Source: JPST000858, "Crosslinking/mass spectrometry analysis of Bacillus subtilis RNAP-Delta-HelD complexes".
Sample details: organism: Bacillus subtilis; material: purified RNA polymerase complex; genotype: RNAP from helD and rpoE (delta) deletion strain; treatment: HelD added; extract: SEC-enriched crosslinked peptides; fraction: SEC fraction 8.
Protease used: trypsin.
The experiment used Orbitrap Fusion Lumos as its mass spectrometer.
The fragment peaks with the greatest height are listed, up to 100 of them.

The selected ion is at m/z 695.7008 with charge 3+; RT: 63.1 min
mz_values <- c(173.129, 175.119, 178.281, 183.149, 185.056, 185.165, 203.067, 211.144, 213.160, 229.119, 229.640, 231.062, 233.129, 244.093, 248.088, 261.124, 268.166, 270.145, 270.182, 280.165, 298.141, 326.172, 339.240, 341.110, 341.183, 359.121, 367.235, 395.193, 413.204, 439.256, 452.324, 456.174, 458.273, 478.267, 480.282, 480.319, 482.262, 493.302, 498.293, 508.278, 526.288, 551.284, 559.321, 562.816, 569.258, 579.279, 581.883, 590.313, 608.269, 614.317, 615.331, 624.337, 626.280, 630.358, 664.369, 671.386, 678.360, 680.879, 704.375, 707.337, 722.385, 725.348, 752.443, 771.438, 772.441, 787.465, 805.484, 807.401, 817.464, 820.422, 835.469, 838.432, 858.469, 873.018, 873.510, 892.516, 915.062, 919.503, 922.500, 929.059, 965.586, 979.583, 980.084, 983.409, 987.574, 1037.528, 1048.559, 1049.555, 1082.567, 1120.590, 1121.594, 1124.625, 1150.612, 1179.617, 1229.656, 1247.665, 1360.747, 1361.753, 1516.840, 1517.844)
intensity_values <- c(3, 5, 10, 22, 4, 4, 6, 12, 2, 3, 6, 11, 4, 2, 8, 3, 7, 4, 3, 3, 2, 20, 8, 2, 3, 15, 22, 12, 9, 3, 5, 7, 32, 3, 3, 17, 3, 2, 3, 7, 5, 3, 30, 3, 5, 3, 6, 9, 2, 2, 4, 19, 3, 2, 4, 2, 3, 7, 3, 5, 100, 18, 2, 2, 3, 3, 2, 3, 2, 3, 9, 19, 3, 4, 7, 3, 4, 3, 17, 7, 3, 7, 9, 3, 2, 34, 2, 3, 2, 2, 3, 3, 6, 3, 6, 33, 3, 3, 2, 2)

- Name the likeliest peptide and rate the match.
  DDQPIGVIPIDSIYTPVSR
Match confidence: 0.99

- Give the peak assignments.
  y1 = 175.119; y4 = 458.273; y4²⁺ = 229.640; y5 = 559.321; y5²⁺ = 280.165; y6 = 722.385; y7 = 835.469; y8 = 922.500; y9 = 1037.528; y10 = 1150.612; y11 = 1247.665; y11²⁺ = 624.337; y12 = 1360.747; y12²⁺ = 680.879; y14 = 1516.840; b2 = 231.062; b3 = 359.121; b4 = 456.174; b5 = 569.258; b6 = 626.280; b7 = 725.348; b8 = 838.432; y6-H2O = 704.375; y7-H2O = 817.464; y11-H2O = 1229.656; y11-H2O²⁺ = 615.331; y17-NH3²⁺ = 919.503; b3-H2O = 341.110; b6-H2O = 608.269; b7-H2O = 707.337; b8-H2O = 820.422; a2 = 203.067; int(PI-CO) = 183.149; int(VI-CO) = 185.165; int(PI) = 211.144; int(VI) = 213.160; int(ID) = 229.119; int(DQ) = 244.093; int(PIG) = 268.166; int(IGV) = 270.182; int(PID) = 326.172; int(PIGV) = 367.235; int(PIDS) = 413.204; int(IPID) = 439.256; int(PIGVI) = 480.319; int(PIDSI) = 526.288; y12 13C = 1361.753; y14 13C = 1517.844

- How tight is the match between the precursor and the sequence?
  The calculated m/z is 695.7003, so the error is +0.8 ppm.